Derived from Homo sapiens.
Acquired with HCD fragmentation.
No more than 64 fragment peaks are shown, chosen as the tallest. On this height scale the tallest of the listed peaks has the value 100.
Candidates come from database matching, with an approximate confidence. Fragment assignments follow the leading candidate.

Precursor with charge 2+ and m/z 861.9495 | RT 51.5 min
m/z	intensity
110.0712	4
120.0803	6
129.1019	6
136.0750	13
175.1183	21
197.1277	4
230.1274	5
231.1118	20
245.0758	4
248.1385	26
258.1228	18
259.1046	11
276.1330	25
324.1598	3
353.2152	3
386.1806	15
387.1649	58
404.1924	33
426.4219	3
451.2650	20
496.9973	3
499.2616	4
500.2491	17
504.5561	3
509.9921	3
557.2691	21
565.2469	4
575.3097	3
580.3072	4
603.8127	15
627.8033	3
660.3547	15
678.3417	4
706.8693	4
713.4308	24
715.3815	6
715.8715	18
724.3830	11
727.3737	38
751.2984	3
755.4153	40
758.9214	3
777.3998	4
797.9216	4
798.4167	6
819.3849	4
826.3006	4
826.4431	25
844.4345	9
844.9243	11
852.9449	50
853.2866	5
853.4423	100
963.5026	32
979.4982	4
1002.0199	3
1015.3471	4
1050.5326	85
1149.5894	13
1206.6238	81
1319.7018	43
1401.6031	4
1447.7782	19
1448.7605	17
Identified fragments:
110.0712  imm H
120.0803  imm F
136.0750  imm Y
175.1183  y1
248.1385  a2
258.1228  b2-H2O
259.1046  b2-NH3
276.1330  b2
386.1806  b3-H2O
387.1649  b3-NH3
404.1924  b3
451.2650  y3
499.2616  b4-H2O
500.2491  b4-NH3
557.2691  b5-NH3
575.3097  y9^2
580.3072  y4
603.8127  y10^2
660.3547  y11^2
715.3815  y12-H2O^2
715.8715  y12-NH3^2
724.3830  y12^2
727.3737  y5
797.9216  y13^2
798.4167  y13^2 iso1
826.4431  y6
852.9449  precursor-H2O^2
853.4423  precursor-NH3^2
963.5026  y7
979.4982  b9-NH3
1050.5326  y8
1149.5894  y9
1206.6238  y10
1319.7018  y11
1447.7782  y12
Best match: QFQLGVSHVFEYIR, very strong
Calculated monoisotopic mass: 1721.8889 Da
Precursor error: -2.6 ppm
Matched intensity: 81%
Backbone bonds with an ion: 12 of 13
Source protein: Ras suppressor protein 1 (RSU1, Q15404)
Taxon: Homo sapiens
Measured neutral mass: 1721.884 Da
Residues whose order the peaks leave open: Y12-I13